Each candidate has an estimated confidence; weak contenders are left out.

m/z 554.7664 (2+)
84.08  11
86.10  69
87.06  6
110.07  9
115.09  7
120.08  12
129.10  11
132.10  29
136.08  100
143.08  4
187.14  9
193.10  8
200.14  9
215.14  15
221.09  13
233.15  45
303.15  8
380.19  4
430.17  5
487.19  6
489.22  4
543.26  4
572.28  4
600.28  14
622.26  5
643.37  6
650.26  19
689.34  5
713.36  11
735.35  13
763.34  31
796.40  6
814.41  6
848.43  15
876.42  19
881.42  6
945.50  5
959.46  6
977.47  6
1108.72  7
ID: AANYTVWHF
Certainty: moderate, 70%
Assigned peaks: [(303.15, "y2"), (489.22, "y3"), (689.34, "y5"), (143.08, "b2"), (115.09, "a2"), (87.06, "N immonium"), (110.07, "H immonium"), (120.08, "F immonium"), (136.08, "Y immonium")]

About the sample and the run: The study's record names Homo sapiens and Human immunodeficiency virus 1. Conditions of this sample: strain: CD4.221-C*12:02; material: B lymphoblastoid cells; treatment: HIV-1 NL4-3 PolV472A infection; genotype: virus Pol V472A mutant; time: 3 days post infection; extract: HLA class I peptides (W6/32 immunoprecipitation); fraction: even fraction pool. The peptides under study were measured in the absence of a protease digestion step. Measurements were performed with Q Exactive HF as the instrument.